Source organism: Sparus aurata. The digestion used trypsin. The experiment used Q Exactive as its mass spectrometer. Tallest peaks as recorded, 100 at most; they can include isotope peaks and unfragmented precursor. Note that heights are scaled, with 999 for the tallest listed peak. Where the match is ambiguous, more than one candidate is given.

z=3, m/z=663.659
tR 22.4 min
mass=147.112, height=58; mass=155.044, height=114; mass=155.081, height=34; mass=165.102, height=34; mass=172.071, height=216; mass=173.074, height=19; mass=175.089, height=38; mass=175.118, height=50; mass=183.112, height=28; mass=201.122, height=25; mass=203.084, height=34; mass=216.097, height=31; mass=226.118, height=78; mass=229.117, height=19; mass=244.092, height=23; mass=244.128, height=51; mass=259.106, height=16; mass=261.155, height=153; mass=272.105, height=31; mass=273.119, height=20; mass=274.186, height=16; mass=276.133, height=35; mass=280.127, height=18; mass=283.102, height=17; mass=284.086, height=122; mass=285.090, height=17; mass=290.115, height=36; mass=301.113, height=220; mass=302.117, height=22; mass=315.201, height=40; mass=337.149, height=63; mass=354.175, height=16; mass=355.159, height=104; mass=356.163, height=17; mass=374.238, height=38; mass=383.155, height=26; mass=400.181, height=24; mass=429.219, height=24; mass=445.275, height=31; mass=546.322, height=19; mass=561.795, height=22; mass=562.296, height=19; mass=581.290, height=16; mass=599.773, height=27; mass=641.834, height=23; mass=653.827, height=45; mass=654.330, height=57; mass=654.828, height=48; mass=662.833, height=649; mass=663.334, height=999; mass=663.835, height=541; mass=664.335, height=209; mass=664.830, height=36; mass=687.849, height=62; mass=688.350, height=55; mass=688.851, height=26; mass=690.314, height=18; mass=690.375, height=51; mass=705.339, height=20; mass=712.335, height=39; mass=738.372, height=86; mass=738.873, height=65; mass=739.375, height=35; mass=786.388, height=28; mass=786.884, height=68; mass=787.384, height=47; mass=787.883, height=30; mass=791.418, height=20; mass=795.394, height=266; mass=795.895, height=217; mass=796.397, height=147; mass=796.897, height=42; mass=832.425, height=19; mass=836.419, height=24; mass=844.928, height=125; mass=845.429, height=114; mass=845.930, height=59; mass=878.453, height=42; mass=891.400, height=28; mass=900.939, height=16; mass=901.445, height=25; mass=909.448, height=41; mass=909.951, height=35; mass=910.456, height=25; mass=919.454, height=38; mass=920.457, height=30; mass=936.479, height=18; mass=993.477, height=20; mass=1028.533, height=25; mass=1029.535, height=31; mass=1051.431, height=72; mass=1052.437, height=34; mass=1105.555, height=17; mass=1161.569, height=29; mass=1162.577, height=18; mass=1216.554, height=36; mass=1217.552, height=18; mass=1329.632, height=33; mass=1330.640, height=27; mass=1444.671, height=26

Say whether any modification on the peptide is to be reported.
None.

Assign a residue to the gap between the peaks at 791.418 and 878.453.
Measured gap 87.035 versus residue mass 87.032: a match to serine (S).

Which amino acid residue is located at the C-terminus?
K = lysine.

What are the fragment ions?
y1	147.112
b2-NH3	155.044
b2	172.071
b2 13C	173.074
internal EV-CO	201.122
internal NT	216.097
internal EV	229.117
internal NE	244.092
y2-NH3	244.128
y2	261.155
a3	273.119
b3-H2O	283.102
b3-NH3	284.086
b3-NH3 13C	285.090
b3	301.113
b3 13C	302.117
y3	374.238
b4-NH3	383.155
b4	400.181
internal NTGR	429.219
y4	445.275
y5	546.322
y12²⁺	581.290
b12²⁺	599.773
y14²⁺	687.849
y14²⁺ 13C	688.350
y14²⁺ 13C2	688.851
y7	690.375
y15²⁺	738.372
y15²⁺ 13C	738.873
y15²⁺ 13C2	739.375
y16-H2O²⁺	786.388
y16-NH3²⁺	786.884
y16-NH3²⁺ 13C	787.384
y16-NH3²⁺ 13C2	787.883
y8	791.418
y16²⁺	795.394
y16²⁺ 13C	795.895
y16²⁺ 13C2	796.397
y16²⁺ 13C3	796.897
y17-NH3²⁺	836.419
y17²⁺	844.928
y17²⁺ 13C	845.429
y17²⁺ 13C2	845.930
y9	878.453
y18-NH3²⁺	900.939
y18-NH3²⁺ 13C	901.445
y18²⁺	909.448
y18²⁺ 13C	909.951
y18²⁺ 13C2	910.456
y10	993.477
y12	1161.569
y12 13C	1162.577

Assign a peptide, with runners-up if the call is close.
GNEVNTGRPADSTGSTAINK, probability 99%

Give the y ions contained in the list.
y1, y2, y3, y4, y5, y7, y8, y9, y10, y12, y14, y15, y16, y17 and y18.